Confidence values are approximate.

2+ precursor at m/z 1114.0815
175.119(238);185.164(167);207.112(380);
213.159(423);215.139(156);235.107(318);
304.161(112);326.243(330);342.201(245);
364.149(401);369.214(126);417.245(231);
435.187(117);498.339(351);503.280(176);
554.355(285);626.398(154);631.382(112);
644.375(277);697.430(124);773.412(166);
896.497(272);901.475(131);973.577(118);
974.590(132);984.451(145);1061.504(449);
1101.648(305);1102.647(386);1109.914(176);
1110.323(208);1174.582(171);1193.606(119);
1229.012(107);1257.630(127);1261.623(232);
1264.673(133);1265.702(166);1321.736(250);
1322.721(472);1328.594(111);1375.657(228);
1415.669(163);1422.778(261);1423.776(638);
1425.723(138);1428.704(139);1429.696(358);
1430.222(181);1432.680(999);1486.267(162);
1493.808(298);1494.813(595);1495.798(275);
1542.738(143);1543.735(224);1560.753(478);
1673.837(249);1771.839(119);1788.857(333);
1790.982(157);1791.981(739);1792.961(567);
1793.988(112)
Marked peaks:
175.119	y1
304.161	y2
417.245	y3
644.375	y6
773.412	y7
901.475	y8
1061.504	y9
1174.582	y10
1261.623	y11
1375.657	y12
1432.680	y13
1560.753	y14
1673.837	y15
1788.857	y16
213.159	b2
326.243	b3
554.355	b5
1415.669	y13-NH3
1542.738	y14-H2O
1543.735	y14-NH3
1771.839	y16-NH3
185.164	a2
342.201	int(LLD)
Best hit: LVLLDLQGNSLC(cam)QEGGILER, highly likely, 90%
Theoretical neutral mass: 2226.1678 Da
Error: -8.7 ppm
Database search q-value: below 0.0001
Protein's organism: Cricetulus griseus
Residues whose order the peaks leave open: L1-V2, G15-I17

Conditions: Species sampled: Cricetulus griseus. Sample conditions: strain: CHO-K1 (monoclonal antibody producing); material: cells; medium: SFM-II; treatment: 37 °C (no shift). The enzyme used for digestion was trypsin. The instrument in this experiment was Orbitrap Eclipse; ions were fragmented by HCD.